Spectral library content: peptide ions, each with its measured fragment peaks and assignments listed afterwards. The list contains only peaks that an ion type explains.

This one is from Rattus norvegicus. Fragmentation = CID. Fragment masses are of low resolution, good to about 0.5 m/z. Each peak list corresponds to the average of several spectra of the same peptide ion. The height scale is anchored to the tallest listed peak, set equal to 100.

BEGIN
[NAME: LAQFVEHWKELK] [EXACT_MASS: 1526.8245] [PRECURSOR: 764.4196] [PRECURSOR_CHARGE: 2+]
Peak,m/z (Th),rel_int,assignment
1,260.2,19.4,y2
2,371.2,20.1,y3-H2O
3,389.2,14.2,y3
4,517.3,15.6,y4
5,608.5,16.0,y9²⁺
6,634.9,30.3,b10²⁺
7,672.5,28.2,y10²⁺
8,691.3,100.0,b11²⁺
9,703.2,33.9,y5
10,708.1,23.1,y11²⁺
11,755.4,13.6,precursor-H2O²⁺
12,825.3,24.8,b7
13,826.4,11.1,b7 iso1
14,840.4,43.6,y6
15,841.3,20.8,y6 iso1
16,969.4,53.0,y7
17,970.6,19.1,y7 iso1
18,1011.5,35.1,b8
19,1012.5,19.1,b8 iso1
20,1068.6,35.2,y8
21,1069.4,20.6,y8 iso1
22,1139.5,18.9,b9
23,1250.6,38.2,b10-H2O
24,1251.6,21.3,b10-H2O iso1
25,1268.6,19.4,b10
26,1381.5,21.7,b11
27,1382.6,19.4,b11 iso1
END
Confidence: very high, 99%

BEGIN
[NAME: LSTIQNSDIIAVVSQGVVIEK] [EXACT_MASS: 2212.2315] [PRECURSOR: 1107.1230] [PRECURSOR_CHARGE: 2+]
Peak,m/z (Th),rel_int,assignment
1,772.4,11.6,y7
2,859.5,51.3,y8 or b8
3,955.5,10.9,b9-NH3
4,958.5,53.2,y9
5,959.6,17.9,y9 iso1
6,1050.6,9.9,y20²⁺
7,1057.5,34.9,y10
8,1058.7,17.4,y10 iso1
9,1067.5,20.9,b10-H2O
10,1085.3,100.0,b10
11,1086.2,68.1,b10 iso1
12,1128.5,16.3,y11
13,1241.6,35.3,y12
14,1242.7,16.5,y12 iso1
15,1255.5,15.7,b12
16,1354.7,15.7,y13 or b13
17,1569.7,11.3,b15
18,1824.8,10.5,b18
19,1825.9,10.0,b18 iso1
END
Confidence: very high, 99%

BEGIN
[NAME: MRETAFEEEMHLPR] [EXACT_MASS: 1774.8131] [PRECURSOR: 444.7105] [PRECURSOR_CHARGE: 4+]
Peak,m/z (Th),rel_int,assignment
1,272.3,5.7,y2
2,295.2,18.7,b5²⁺
3,368.9,11.3,b6²⁺
4,396.8,100.0,y9³⁺
5,417.2,4.6,b3
6,456.4,9.1,y7²⁺
7,518.2,4.7,b4
8,519.3,1.7,b4 iso1
9,521.0,58.9,y8²⁺
10,589.3,28.9,b5
11,590.2,9.6,b5 iso1
12,594.5,98.9,y9²⁺
13,629.9,2.6,y10²⁺
14,736.4,2.1,b6
END
Confidence: very high, 99%

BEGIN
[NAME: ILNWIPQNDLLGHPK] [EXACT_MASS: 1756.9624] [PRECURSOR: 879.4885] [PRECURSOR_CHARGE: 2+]
Peak,m/z (Th),rel_int,assignment
1,499.3,4.3,a4
2,510.2,6.5,b4-NH3
3,511.3,1.9,b4-NH3 iso1
4,527.3,10.9,b4
5,528.4,3.1,b4 iso1
6,612.4,4.0,a5
7,623.3,24.4,b5-NH3
8,624.3,7.9,b5-NH3 iso1
9,640.4,9.9,b5
10,641.4,4.0,b5 iso1
11,664.5,3.2,y6
12,1100.6,3.6,y10-H2O
13,1118.6,100.0,y10
14,1119.6,55.5,y10 iso1
15,1231.7,12.5,y11
16,1232.7,6.0,y11 iso1
17,1514.9,4.4,b13
END
Confidence: very high, 99%